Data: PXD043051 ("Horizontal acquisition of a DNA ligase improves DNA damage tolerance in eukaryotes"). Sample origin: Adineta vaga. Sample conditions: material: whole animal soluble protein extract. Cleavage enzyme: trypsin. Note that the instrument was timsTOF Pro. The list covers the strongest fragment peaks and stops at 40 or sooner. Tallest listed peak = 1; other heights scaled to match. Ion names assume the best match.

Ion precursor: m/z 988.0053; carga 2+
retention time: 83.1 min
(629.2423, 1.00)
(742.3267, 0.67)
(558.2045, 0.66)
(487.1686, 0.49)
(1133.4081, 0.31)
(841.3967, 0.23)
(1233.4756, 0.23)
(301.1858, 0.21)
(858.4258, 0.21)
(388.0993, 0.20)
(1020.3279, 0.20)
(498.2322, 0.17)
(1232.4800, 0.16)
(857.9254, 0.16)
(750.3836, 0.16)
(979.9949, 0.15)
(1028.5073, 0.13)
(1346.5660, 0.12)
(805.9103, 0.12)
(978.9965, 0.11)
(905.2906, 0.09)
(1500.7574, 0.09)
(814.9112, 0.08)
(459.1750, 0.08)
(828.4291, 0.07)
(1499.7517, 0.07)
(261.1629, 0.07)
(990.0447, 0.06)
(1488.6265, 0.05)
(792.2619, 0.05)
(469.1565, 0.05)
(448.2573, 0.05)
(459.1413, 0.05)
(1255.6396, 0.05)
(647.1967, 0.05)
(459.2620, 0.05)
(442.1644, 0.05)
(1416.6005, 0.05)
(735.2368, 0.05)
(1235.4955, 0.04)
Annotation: 261.1629: b2 | 301.1858: y3 | 459.2620: y5 | 750.3836: y14²⁺ | 805.9103: y15-NH3²⁺ | 857.9254: y16²⁺ | 858.4258: y16²⁺ iso1 | 978.9965: p-H2O²⁺ | 1028.5073: y10 | 1255.6396: y12 | 1499.7517: y14 | 1500.7574: y14 iso1
Candidate: FLSQPFQVAEVFTGTPGK, carrying a sodium ion in place of a proton (+21.982 Da) at an undetermined site (40%)
Measured neutral mass: 1973.996 Da